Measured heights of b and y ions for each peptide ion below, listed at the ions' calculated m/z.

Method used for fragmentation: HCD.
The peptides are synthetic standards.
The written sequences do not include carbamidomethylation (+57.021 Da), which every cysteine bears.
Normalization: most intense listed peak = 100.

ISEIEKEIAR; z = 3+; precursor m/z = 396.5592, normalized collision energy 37
175.119 56 = y1
201.123 6 = b2
246.156 24 = y2
308.692 10 = y5²⁺
330.166 9 = b3
359.240 49 = y3
373.214 4 = y6²⁺
429.756 8 = y7²⁺
488.283 78 = y4
494.277 3 = y8²⁺
537.793 3 = y9²⁺
616.378 94 = y5
745.420 100 = y6
858.504 38 = y7
987.547 1 = y8

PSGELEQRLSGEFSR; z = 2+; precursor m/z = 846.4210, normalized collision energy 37
175.119 100 = y1
185.092 30 = b2
371.156 50 = b4
409.219 50 = y3
484.240 20 = b5
540.283 100 = y9²⁺
595.283 20 = y5
661.347 50 = y11²⁺
682.315 50 = y6
754.379 20 = y13²⁺
795.400 50 = y7
797.895 20 = y14²⁺
897.442 20 = b8
1283.623 30 = b12

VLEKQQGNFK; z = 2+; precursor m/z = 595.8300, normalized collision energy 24
213.160 50 = b2
489.754 100 = y8²⁺
546.296 100 = y9²⁺
721.363 75 = y6
849.458 50 = y7
978.500 100 = y8

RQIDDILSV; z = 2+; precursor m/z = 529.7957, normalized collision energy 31
118.086 16 = y1
205.118 73 = y2
314.656 2 = b5²⁺
318.202 11 = y3
398.251 3 = b3
471.256 4 = b8²⁺
513.278 9 = b4
628.305 87 = b5
741.389 100 = b6
854.473 69 = b7
941.505 9 = b8